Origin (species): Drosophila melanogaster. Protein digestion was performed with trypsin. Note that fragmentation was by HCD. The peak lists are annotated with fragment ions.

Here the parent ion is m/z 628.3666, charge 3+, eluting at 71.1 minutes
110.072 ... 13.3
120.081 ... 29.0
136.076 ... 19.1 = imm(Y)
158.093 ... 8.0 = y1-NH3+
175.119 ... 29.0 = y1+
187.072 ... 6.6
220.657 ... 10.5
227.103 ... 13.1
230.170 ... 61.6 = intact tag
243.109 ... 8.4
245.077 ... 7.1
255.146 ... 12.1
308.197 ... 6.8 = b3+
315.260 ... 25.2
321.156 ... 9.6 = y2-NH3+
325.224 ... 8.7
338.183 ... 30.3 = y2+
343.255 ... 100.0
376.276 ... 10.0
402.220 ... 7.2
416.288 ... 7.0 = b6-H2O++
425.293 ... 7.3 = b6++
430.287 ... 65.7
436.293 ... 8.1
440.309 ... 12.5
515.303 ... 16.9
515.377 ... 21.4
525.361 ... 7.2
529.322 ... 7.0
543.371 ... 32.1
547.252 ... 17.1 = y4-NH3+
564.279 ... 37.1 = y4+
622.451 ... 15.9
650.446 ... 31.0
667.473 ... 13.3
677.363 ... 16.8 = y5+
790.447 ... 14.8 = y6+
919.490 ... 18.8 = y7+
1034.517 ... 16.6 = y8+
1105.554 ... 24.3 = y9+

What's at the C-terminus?
It is arginine (R).

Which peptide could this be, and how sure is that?
LPPLK(+229.16)ADELLPEYR
Chance of being right: 0.99
Other contenders: none